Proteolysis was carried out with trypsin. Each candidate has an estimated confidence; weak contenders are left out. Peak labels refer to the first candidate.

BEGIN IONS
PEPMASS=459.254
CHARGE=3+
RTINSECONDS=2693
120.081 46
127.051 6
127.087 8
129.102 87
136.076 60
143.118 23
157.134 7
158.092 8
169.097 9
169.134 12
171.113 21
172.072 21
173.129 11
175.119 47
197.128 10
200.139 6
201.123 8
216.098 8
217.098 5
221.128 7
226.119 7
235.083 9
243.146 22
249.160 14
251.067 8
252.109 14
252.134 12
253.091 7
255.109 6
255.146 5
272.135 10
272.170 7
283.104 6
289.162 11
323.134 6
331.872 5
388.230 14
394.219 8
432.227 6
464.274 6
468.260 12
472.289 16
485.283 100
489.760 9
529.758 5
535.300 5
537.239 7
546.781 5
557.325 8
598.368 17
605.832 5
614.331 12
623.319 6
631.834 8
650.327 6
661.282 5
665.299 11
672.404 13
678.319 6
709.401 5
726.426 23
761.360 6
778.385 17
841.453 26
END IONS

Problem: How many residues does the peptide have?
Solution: Its length is 12 residues.

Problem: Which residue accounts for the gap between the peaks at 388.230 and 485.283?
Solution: Observed difference: 97.053. Matching residue: proline (P). Residue mass: 97.053.

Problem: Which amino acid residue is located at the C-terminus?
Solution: Arginine, R.

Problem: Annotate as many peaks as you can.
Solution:
y1 +R	175.119
y2 +N	289.162
y3 +V	388.230
y4 +P	485.283
y4^2	243.146
y5 +L	598.368
y6 +Q	726.426
y7 +N(deam)	841.453
y8^2 +H	489.760
y9^2 +N	546.781
y11^2 +GI	631.834
b2 +LG	171.113
b5 +INH	535.300
b6 +N(deam)	650.327
b7 +Q	778.385
y1-NH3	158.092
y2-NH3	272.135
y4-NH3	468.260
y6-NH3	709.401
y11-NH3^2	623.319
b7-NH3	761.360
a2	143.118
internal-PV-CO	169.134
internal-PV	197.128
internal-NH	252.109
internal-HN(deam)	253.091

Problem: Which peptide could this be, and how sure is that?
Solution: LGINHN(deam)QLPVNR
Posterior probability: 0.98

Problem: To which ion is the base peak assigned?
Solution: The signal at m/z 485.283 is annotated y4: the last 4 residues (PVNR), charge 1+.

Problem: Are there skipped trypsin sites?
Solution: Missed cleavages: none.

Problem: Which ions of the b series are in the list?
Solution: b2, b5, b6 and b7.

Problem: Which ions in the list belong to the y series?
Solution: y1, y2, y3, y4, y5, y6, y7, y8, y9 and y11.